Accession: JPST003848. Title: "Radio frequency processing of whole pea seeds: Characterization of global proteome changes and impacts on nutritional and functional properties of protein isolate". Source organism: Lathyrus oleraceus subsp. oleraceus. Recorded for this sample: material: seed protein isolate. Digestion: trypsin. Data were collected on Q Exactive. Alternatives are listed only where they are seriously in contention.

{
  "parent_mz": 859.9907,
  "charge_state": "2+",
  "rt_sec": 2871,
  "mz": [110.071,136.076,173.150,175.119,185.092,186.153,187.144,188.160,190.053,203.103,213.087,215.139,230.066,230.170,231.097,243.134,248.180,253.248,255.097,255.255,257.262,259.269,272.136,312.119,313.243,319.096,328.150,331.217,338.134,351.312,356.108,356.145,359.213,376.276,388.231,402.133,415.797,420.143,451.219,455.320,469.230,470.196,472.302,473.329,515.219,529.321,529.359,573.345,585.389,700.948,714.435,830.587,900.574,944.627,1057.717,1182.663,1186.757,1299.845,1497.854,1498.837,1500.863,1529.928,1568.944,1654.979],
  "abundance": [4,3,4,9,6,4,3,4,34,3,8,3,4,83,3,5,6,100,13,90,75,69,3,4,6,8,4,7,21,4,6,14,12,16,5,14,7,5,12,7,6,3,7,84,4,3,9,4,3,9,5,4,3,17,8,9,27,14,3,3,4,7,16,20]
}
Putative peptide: [Acetyl]-M[Oxidation]ETIELNK[TMT6plex]PK[TMT6plex] - high, 99%
Mods: acetylation on the N-terminus, oxidation on M1, a TMT 6/10/11-plex tag on K8 and a TMT 6/10/11-plex tag on K10
Precursor error: -1.3 ppm
Matched intensity: 42%
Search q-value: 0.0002
Protein: Thioredoxin-like protein cxxs1 (KIW84_015597, A0A9D5H0M8)
Observed mass: 1717.967 Da
Peaks accounted for: 376.276 y1, 473.329 y2, 830.587 y3, 944.627 y4, 1057.717 y5, 529.359 y5++, 1186.757 y6, 1299.845 y7, 700.948 y8++, 1529.928 y9, 190.053 b1, 319.096 b2, 420.143 b3, 455.320 y2-H2O, 255.097 b2-CH4SO, 356.145 b3-CH4SO, 402.133 b3-H2O, 469.230 b4-CH4SO, 515.219 b4-H2O, 1182.663 b8-CH4SO, 585.389 internal LNK[TMT6plex], 714.435 internal ELNK[TMT6plex], 230.170 cleaved tag